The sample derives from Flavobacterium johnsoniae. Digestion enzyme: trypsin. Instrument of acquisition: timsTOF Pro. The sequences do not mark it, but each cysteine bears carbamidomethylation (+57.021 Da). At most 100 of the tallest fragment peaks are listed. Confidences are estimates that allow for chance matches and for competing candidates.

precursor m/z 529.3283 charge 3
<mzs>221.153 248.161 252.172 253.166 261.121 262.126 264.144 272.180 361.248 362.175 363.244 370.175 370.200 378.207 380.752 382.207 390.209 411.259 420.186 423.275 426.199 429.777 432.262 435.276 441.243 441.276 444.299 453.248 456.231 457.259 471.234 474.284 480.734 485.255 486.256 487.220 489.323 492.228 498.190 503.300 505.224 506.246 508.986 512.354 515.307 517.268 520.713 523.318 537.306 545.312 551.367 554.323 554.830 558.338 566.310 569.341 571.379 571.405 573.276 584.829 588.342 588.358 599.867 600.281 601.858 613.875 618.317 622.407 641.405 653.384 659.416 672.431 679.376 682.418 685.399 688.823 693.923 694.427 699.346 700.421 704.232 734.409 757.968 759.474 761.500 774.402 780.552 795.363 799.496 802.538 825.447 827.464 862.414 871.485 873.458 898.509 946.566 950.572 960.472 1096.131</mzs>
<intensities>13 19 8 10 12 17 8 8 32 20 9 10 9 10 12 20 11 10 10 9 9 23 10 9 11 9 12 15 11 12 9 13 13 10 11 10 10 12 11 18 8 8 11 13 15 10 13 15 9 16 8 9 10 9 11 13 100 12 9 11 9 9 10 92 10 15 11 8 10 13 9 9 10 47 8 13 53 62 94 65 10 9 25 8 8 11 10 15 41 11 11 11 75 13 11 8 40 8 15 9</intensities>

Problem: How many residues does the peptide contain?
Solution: 14 residues long.

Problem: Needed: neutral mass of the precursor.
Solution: Neutral mass: 1584.963 Da; formula: (m/z − 1.00728) × 3.

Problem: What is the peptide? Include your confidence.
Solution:
1. AKALKQFVEPLITK (99%)

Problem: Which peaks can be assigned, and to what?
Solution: {"248.16": "y2", "361.25": "y3", "571.38": "y5", "700.42": "y6", "799.50": "y7", "946.57": "y8", "601.86": "y10(2+)", "693.92": "y12(2+)", "757.97": "y13(2+)", "512.35": "b5", "682.42": "y6-H2O", "685.40": "y12-NH3(2+)", "253.17": "b3-H2O", "622.41": "b6-H2O", "523.32": "precursor-H2O(3+)", "503.30": "internal KQFV", "694.43": "y12(2+) iso1"}

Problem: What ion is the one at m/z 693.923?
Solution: It is y12(2+) at m/z 693.923: the last 12 residues (ALKQFVEPLITK), charge 2+.

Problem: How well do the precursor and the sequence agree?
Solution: Since the calculated m/z is 529.3274, the error works out to +1.7 ppm.

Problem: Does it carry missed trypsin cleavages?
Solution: 2, after K2 and K5.